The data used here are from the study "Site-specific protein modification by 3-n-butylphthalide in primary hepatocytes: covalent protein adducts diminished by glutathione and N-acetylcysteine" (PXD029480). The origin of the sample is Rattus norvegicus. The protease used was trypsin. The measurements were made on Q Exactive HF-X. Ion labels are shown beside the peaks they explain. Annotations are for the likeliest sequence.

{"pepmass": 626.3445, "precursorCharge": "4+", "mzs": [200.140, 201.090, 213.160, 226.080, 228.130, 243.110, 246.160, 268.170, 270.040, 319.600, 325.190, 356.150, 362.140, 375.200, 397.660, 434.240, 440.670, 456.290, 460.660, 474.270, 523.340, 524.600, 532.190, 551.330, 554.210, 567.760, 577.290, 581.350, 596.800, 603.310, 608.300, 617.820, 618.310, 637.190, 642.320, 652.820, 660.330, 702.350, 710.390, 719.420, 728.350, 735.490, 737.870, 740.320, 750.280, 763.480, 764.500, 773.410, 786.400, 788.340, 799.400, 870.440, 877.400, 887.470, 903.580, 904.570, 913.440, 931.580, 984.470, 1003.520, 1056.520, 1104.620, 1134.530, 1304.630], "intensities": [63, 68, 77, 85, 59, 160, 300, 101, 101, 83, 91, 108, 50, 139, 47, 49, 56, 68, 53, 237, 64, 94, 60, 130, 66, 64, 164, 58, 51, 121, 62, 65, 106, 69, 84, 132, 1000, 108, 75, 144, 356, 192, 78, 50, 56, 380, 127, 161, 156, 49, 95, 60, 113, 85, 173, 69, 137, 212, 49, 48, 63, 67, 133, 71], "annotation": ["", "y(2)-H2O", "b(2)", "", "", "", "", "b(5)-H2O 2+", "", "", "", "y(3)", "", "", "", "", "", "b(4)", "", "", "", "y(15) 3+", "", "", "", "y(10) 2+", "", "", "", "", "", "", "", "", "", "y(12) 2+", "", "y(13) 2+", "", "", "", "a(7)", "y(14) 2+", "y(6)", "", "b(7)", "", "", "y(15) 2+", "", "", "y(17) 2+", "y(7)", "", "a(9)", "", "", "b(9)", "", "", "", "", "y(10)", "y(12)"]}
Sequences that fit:
1. LVSRPPLPAPAVGIGTVHQQQHEA (prob. 90%)
PTMs: none
Elemental formula: C111H180N34O32
Calculated mass: 2501.3503 Da
Precursor error: -0.6 ppm
Bond coverage: 11 of 23
From protein: 2-oxoadipate dehydrogenase complex component E1 (Dhtkd1, Q4KLP0)
Position in protein: 889-912
Protein's organism: Rattus norvegicus
Measured neutral mass: 2501.349 Da